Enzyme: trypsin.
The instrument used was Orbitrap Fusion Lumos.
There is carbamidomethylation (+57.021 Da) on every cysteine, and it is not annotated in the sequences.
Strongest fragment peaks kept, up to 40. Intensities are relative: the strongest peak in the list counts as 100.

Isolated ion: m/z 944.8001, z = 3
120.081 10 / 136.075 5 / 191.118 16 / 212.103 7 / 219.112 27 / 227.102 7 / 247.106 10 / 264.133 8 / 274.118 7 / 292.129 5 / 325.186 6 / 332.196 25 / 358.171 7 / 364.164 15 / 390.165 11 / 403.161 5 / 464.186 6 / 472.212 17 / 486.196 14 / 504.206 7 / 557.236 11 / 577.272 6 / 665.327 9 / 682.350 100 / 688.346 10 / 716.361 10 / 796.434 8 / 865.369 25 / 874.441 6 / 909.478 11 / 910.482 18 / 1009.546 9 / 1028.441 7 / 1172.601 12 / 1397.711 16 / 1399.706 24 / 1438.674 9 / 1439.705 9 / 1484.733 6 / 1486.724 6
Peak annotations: 364.164 -> y3 +CGK; 865.369 -> y7; 1028.441 -> y8 +Y; 1438.674 -> y12; 292.129 -> b2 +QY; 274.118 -> b2-H2O; 403.161 -> b3-NH3; 504.206 -> b4-NH3; 264.133 -> a2; 136.075 -> imm. Y
ID: QYQTAIIIGPDGHPLTVYPCMICGK
Confidence: 60%
Also possible: nothing close